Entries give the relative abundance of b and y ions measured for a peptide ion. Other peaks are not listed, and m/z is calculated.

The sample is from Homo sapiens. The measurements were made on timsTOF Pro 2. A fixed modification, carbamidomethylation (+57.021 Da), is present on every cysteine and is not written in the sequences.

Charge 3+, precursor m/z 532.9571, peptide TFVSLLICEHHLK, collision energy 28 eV
249.123 / 36 <b2>; 397.256 / 66 <y3>; 412.198 / 73 <y6 2+>; 468.740 / 62 <y7 2+>; 525.282 / 66 <y8 2+>; 534.315 / 100 <y4>;
581.824 / 88 <y9 2+>; 600.808 / 71 <b10 2+>; 625.340 / 57 <y10 2+>; 661.392 / 16 <b6>; 663.357 / 48 <y5>; 674.874 / 58 <y11 2+>;
748.408 / 59 <y12 2+>; 774.476 / 53 <b7>; 823.388 / 50 <y6>; 936.472 / 45 <y7>; 1049.556 / 98 <y8>; 1162.640 / 13 <y9>;
1249.672 / 7 <y10>

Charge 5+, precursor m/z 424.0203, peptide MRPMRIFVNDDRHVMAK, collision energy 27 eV
218.150 / 100 <y2>; 336.675 / 69 <b5 2+>; 466.751 / 91 <b7 2+>; 688.334 / 64 <b11 2+>; 741.419 / 50 <y6>

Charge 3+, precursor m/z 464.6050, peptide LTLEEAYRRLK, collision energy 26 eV
403.753 / 34 <y6 2+>; 468.275 / 12 <y7 2+>; 532.796 / 24 <y8 2+>; 566.809 / 26 <b9 2+>; 586.308 / 5 <b5>; 589.338 / 100 <y9 2+>;
639.862 / 92 <y10 2+>; 1064.585 / 10 <y8>

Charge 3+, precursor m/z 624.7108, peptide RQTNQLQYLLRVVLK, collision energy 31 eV
260.197 / 62 <y2>; 314.662 / 68 <b5 2+>; 371.204 / 63 <b6 2+>; 386.215 / 75 <b3>; 435.233 / 67 <b7 2+>; 458.334 / 49 <y4>;
500.258 / 83 <b4>; 502.337 / 68 <y8 2+>; 516.765 / 74 <b8 2+>; 566.366 / 60 <y9 2+>; 573.307 / 63 <b9 2+>; 614.435 / 38 <y5>;
628.316 / 69 <b5>; 707.899 / 44 <b11 2+>; 727.519 / 26 <y6>; 741.400 / 46 <b6>; 743.959 / 59 <y12 2+>; 757.434 / 55 <b12 2+>;
806.968 / 77 <b13 2+>; 840.603 / 100 <y7>; 863.510 / 60 <b14 2+>; 869.459 / 76 <b7>; 1003.666 / 27 <y8>; 1032.522 / 55 <b8>;
1131.725 / 87 <y9>; 1258.690 / 28 <b10>

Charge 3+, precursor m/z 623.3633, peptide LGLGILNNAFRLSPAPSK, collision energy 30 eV
284.197 / 17 <b3>; 331.198 / 16 <y3>; 341.218 / 15 <b4>; 428.256 / 24 <y8 2+>; 454.302 / 27 <b5>; 499.287 / 21 <y5>;
501.790 / 14 <y9 2+>; 537.309 / 25 <y10 2+>; 585.343 / 17 <b11 2+>; 586.320 / 17 <y6>; 594.330 / 39 <y11 2+>; 651.352 / 48 <y12 2+>;
685.401 / 36 <b13 2+>; 699.404 / 22 <y7>; 707.894 / 100 <y13 2+>; 764.436 / 26 <y14 2+>; 792.946 / 42 <y15 2+>; 849.489 / 27 <y16 2+>;
861.489 / 17 <b17 2+>; 866.509 / 9 <b9>; 877.999 / 58 <y17 2+>; 1301.696 / 15 <y12>

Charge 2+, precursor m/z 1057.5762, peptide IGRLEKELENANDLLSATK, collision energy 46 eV
406.230 / 100 <y4>; 440.298 / 49 <b4>; 569.341 / 93 <b5>; 632.398 / 66 <y6>; 826.478 / 39 <b7>; 1182.648 / 9 <b10>

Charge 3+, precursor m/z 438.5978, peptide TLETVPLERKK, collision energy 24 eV
215.139 / 36 <b2>; 385.748 / 52 <y6 2+>; 435.282 / 49 <y7 2+>; 445.229 / 32 <b4>; 485.806 / 38 <y8 2+>; 550.327 / 100 <y9 2+>;
560.352 / 30 <y4>; 606.869 / 29 <y10 2+>; 673.436 / 24 <y5>; 770.488 / 55 <y6>; 869.557 / 24 <y7>; 970.604 / 36 <y8>

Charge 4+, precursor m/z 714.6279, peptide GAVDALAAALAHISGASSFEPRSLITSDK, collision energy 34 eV
343.161 / 100 <b4>; 414.198 / 69 <b5>; 527.282 / 62 <b6>; 669.357 / 81 <b8>; 695.378 / 63 <b16 2+>; 740.394 / 55 <b9>;
763.420 / 55 <y7>; 841.423 / 39 <y16 2+>; 897.965 / 57 <y17 2+>; 919.521 / 43 <y8>; 966.495 / 100 <y18 2+>; 968.992 / 81 <b21 2+>;
1058.555 / 63 <y20 2+>; 1094.074 / 53 <y21 2+>; 1129.592 / 38 <y22 2+>; 1165.111 / 67 <y23 2+>; 1594.807 / 47 <y15>

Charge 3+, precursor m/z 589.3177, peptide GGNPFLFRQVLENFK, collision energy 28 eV
229.093 / 60 <b3>; 326.146 / 69 <b4>; 408.224 / 15 <y3>; 473.214 / 27 <b5>; 537.267 / 43 <y4>; 586.298 / 35 <b6>;
590.827 / 48 <y9 2+>; 647.369 / 71 <y10 2+>; 650.351 / 31 <y5>; 720.904 / 68 <y11 2+>; 733.367 / 42 <b7>; 736.886 / 44 <b13 2+>;
749.419 / 43 <y6>; 769.430 / 100 <y12 2+>; 1033.579 / 6 <y8>; 1116.595 / 20 <b10>

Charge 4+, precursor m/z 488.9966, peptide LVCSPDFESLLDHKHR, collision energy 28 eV
312.178 / 74 <y2>; 346.683 / 78 <y5 2+>; 373.190 / 47 <b3>; 440.273 / 62 <y3>; 459.767 / 100 <y7 2+>; 460.222 / 16 <b4>;
503.283 / 65 <y8 2+>; 567.804 / 83 <y9 2+>; 577.332 / 68 <y4>; 672.302 / 43 <b6>; 692.359 / 57 <y5>; 698.852 / 61 <y11 2+>;
805.443 / 46 <y6>; 819.371 / 69 <b7>; 870.910 / 46 <y14 2+>; 918.527 / 54 <y7>; 1005.559 / 49 <y8>; 1134.601 / 15 <y9>

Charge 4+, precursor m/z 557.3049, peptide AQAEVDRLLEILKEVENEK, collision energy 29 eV
615.832 / 95 <y10 2+>; 618.309 / 81 <y5>; 676.383 / 82 <b12 2+>; 747.352 / 100 <y6>; 875.447 / 63 <y7>; 988.531 / 45 <y8>

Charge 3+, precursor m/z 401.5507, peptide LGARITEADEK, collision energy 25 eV
276.155 / 27 <y2>; 371.216 / 69 <b7 2+>; 391.182 / 10 <y3>; 462.219 / 26 <y4>; 481.251 / 54 <y8 2+>; 511.335 / 51 <b5>;
516.770 / 94 <y9 2+>; 545.280 / 100 <y10 2+>; 591.262 / 64 <y5>; 612.383 / 19 <b6>; 692.310 / 66 <y6>; 741.425 / 22 <b7>;
805.394 / 29 <y7>; 927.489 / 51 <b9>; 961.495 / 26 <y8>

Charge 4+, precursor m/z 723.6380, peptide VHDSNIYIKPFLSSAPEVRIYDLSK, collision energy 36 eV
237.135 / 61 <b2>; 347.229 / 61 <y3>; 352.162 / 47 <b3>; 462.256 / 63 <y4>; 553.237 / 33 <b5>; 561.811 / 56 <y9 2+>;
610.338 / 9 <y10 2+>; 645.856 / 61 <y11 2+>; 657.846 / 53 <b11 2+>; 666.321 / 78 <b6>; 732.888 / 63 <y13 2+>; 789.430 / 100 <y14 2+>;
801.420 / 39 <b14 2+>; 829.384 / 46 <b7>; 885.465 / 54 <b16 2+>; 894.504 / 65 <y7>; 911.491 / 46 <y16 2+>; 942.468 / 39 <b8>;
975.538 / 61 <y17 2+>; 1032.080 / 19 <y18 2+>; 1070.563 / 29 <b9>; 1219.668 / 27 <y10>; 1270.692 / 26 <y22 2+>; 1373.216 / 47 <b24 2+>;
1464.769 / 36 <y13>